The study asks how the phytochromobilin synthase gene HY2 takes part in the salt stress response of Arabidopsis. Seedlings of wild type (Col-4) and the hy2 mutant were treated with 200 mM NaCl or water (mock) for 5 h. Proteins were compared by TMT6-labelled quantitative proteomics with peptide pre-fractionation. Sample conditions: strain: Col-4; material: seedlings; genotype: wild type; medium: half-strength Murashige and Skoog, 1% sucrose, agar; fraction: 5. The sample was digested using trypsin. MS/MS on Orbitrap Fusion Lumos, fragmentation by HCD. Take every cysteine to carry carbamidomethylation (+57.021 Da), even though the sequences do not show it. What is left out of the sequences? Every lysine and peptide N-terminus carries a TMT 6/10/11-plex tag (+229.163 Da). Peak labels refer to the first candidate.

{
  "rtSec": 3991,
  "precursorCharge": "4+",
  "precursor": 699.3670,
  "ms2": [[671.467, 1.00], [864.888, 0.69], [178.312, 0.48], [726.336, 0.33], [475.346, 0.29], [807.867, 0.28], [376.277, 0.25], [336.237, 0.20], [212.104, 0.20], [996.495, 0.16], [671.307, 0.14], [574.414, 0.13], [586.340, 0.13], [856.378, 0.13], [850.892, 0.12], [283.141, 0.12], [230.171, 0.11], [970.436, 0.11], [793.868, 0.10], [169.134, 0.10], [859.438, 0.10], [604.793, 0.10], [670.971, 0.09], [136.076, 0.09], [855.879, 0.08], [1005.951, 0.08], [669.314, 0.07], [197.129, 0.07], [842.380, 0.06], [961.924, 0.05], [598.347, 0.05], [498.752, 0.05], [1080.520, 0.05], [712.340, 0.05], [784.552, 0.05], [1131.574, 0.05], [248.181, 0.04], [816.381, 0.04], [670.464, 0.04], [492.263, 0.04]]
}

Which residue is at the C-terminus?
Lysine, K.

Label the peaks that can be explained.
ion	m/z
Imm-Y	136.076
internal-PV-CO	169.134
internal-PV	197.129
internal-NP	212.104
tag ion	230.171
internal-PNA	283.141
y4^2+	336.237
y1	376.277
y2	475.346
b8^2+	498.752
y3	574.414
b4	586.340
b10^2+	604.793
b11^2+	669.314
y4	671.467
b12^2+	726.336
y5	784.552
b13^2+	807.867
b14-H2O^2+	855.879
b14-NH3^2+	856.378
b7	859.438
b14^2+	864.888
b16-NH3^2+	961.924
b16^2+	970.436
b8	996.495
b17^2+	1005.951

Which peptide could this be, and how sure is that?
IAGDTGDHPDENYNPNALPVVK (99%)

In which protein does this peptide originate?
Rhamnogalacturonase A/B/Epimerase-like pectate lyase domain-containing protein (AN1_LOCUS19115, A0A654FS51), residues 344 to 365 (not unique: other genes encoding it, 3).

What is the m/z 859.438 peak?
m/z 859.438, ion b7, the first 7 residues (IAGDTGD), charge 1+.

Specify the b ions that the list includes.
b4, b7, b8, b10, b11, b12, b13, b14, b16 and b17.